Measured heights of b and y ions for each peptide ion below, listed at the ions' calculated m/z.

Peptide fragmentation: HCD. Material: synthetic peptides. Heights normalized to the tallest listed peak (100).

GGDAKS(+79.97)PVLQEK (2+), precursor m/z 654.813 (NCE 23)
{147.11, 48} y1
{230.08, 13} b3
{276.16, 47} y2
{301.11, 27} b4
{404.21, 49} y3
{429.21, 37} b5
{504.76, 19} y8++
{517.30, 36} y4
{540.28, 97} y9++
{596.21, 52} b6
{597.79, 18} y10++
{713.42, 100} y6
{792.33, 36} b8
{880.42, 61} y7
{905.41, 28} b9
{1008.51, 13} y8
{1033.47, 20} b10
{1162.51, 19} b11

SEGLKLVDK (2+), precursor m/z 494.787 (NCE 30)
{147.11, 41} y1
{217.08, 59} b2
{262.14, 36} y2
{274.10, 35} b3
{301.70, 2} y5++
{358.24, 1} y6++
{361.21, 14} y3
{386.75, 69} y7++
{387.19, 9} b4
{421.73, 1} b8++
{451.27, 23} y8++
{474.29, 23} y4
{515.28, 6} b5
{602.39, 34} y5
{628.37, 19} b6
{715.47, 10} y6
{727.43, 21} b7
{772.49, 100} y7
{842.46, 29} b8
{901.54, 3} y8

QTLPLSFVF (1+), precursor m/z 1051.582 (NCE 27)
{230.11, 14} b2
{265.15, 6} y2
{343.20, 16} b3
{440.25, 5} b4
{553.33, 9} b5
{640.37, 6} b6
{709.39, 100} y6
{787.43, 10} b7
{822.48, 15} y7
{886.50, 23} b8

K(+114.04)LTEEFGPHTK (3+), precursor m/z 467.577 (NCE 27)
{147.11, 7} y1
{229.14, 2} b3++
{241.64, 11} y4++
{248.16, 19} y2
{270.15, 24} y5++
{343.68, 45} y6++
{356.23, 21} b2
{358.18, 4} b5++
{385.22, 11} y3
{408.21, 5} y7++
{431.72, 2} b6++
{457.28, 18} b3
{460.23, 1} b7++
{472.73, 6} y8++
{482.27, 46} y4
{523.25, 46} y9++
{539.29, 100} y5
{577.29, 5} b9++
{579.79, 15} y10++
{586.32, 29} b4
{627.81, 2} b10++
{686.36, 54} y6
{715.36, 53} b5
{815.40, 23} y7
{862.43, 3} b6
{919.45, 3} b7
{944.45, 10} y8
{1045.49, 9} y9
{1158.58, 2} y10

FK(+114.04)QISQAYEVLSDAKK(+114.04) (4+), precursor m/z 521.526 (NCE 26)
{230.65, 2} y3++
{259.64, 2} b3++
{261.16, 9} y1
{316.18, 3} b4++
{331.68, 9} y5++
{359.70, 23} b5++
{388.22, 13} y6++
{389.25, 8} y2
{389.54, 9} y9+++
{390.21, 9} b2
{413.22, 2} y10+++
{423.73, 10} b6++
{437.75, 7} y7++
{459.25, 17} b7++
{460.29, 16} y3
{484.92, 1} y12+++
{502.27, 11} y8++
{518.27, 24} b3
{540.78, 4} b8++
{575.31, 24} y4
{583.81, 21} y9++
{605.30, 22} b9++
{619.32, 15} y10++
{631.36, 33} b4
{654.83, 4} b10++
{662.35, 100} y5
{683.35, 12} y11++
{711.37, 2} b11++
{718.39, 21} b5
{726.87, 4} y12++
{775.43, 61} y6
{846.45, 14} b6
{847.44, 7} y14++
{874.50, 29} y7
{917.48, 28} b7
{1003.54, 9} y8
{1080.55, 3} b8
{1166.61, 2} y9
{1209.59, 4} b9
{1237.64, 1} y10

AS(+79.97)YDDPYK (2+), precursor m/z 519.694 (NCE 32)
{147.11, 25} y1
{239.04, 4} b2
{310.18, 14} y2
{407.23, 100} y3
{522.26, 23} y4
{637.28, 51} y5
{800.35, 12} y6

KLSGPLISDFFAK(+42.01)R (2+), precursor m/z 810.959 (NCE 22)
{175.12, 13} y1
{242.19, 15} b2
{329.22, 16} b3
{386.24, 15} b4
{416.26, 12} y3
{690.37, 22} y12++
{709.46, 50} b7
{710.40, 62} y5
{746.91, 56} y13++
{911.52, 67} b9
{912.46, 100} y7
{1235.68, 48} y10
{1292.70, 24} y11
{1379.73, 69} y12
{1492.82, 18} y13

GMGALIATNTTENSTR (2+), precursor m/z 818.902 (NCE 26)
{175.12, 2} y1
{246.09, 8} b3
{276.17, 2} y2
{317.13, 20} b4
{363.20, 3} y3
{430.21, 34} b5
{477.24, 6} y4
{543.30, 18} b6
{604.30, 3} y11++
{606.28, 4} y5
{614.33, 8} b7
{660.84, 3} y12++
{707.33, 9} y6
{715.38, 3} b8
{790.39, 2} y15++
{808.38, 11} y7
{922.42, 22} y8
{1023.47, 46} y9
{1094.51, 100} y10
{1207.59, 47} y11
{1320.68, 11} y12

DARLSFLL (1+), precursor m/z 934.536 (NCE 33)
{187.07, 5} b2
{245.19, 4} y2
{343.17, 21} b3
{456.26, 5} b4
{543.29, 4} b5
{690.36, 8} b6
{748.47, 4} y6
{803.44, 13} b7
{819.51, 100} y7